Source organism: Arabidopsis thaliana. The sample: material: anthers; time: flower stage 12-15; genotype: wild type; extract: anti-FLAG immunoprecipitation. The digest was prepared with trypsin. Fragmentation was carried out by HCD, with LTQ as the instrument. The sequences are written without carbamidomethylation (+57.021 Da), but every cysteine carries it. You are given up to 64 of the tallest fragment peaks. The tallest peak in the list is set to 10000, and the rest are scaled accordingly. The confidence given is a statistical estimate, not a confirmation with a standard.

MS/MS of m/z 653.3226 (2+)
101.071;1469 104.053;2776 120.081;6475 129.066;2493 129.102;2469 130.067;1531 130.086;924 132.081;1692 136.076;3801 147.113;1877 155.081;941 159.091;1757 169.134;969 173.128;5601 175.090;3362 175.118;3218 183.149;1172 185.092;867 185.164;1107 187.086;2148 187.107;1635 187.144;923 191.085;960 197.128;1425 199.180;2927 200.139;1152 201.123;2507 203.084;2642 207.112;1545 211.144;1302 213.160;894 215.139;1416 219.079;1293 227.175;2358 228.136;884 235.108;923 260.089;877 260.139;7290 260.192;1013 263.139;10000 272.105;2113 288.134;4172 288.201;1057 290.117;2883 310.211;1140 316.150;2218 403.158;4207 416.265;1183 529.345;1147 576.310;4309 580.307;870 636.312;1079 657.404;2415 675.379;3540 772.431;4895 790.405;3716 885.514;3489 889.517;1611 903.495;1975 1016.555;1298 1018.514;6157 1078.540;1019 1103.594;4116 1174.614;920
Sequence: TWDLDVGGLSSR [confident, 99%]
PTMs: none
Calculated mass: 1304.6361 Da
Matched intensity: 27%
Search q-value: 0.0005
Order not fixed by the main ion series: T1-W2, G7-S11
Explained peaks:
mz,ion
175.118,y1
576.310,y6
675.379,y7
790.405,y8
903.495,y9
1018.514,y10
288.134,b2
403.158,b3
260.139,a2
228.136,GGL internal
159.091,immonium W